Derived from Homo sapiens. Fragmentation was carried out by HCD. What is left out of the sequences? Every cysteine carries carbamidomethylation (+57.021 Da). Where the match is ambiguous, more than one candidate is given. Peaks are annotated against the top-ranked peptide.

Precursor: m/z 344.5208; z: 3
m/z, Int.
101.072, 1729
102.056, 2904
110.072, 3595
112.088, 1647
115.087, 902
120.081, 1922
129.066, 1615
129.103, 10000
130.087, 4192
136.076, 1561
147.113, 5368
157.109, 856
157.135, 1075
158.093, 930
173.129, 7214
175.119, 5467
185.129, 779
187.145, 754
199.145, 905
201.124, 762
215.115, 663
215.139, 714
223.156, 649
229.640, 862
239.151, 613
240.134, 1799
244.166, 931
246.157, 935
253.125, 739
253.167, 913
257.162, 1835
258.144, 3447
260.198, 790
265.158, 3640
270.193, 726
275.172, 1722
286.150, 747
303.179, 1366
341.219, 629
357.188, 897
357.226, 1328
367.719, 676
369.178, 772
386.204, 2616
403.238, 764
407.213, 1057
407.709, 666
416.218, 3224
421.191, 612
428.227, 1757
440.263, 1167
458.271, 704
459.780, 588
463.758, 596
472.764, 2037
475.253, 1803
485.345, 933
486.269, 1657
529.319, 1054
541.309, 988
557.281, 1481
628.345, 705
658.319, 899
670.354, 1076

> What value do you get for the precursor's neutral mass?
Neutral mass = 3 × (m/z − 1.00728) = 1030.541 Da.

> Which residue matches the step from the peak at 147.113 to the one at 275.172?
The gap comes to 128.059. The residue that fits is glutamine (Q), residue mass 128.059.

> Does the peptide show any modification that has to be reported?
No, none to report.

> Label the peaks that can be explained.
y1-H2O+ (129.103); a2+ (173.129); y1+ (147.113); y1-NH3+ (130.087); y2-NH3+ (258.144); y7++ (416.218); E immonium (102.056); y3-H2O+ (386.204); y8++ (472.764); y2-H2O+ (257.162); y4+ (475.253); int(REAA) (428.227); Q immonium (101.072); y2+ (275.172); b4+ (486.269); R-NH3 immonium (112.088); b3+ (357.226); y7-H2O++ (407.213); int(REA) (357.188); b2+ (201.124); b6+ (628.345); a4+ (458.271); y7-NH3++ (407.709); y8-H2O++ (463.758)

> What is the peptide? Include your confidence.
- SLREAAEQK (almost certain)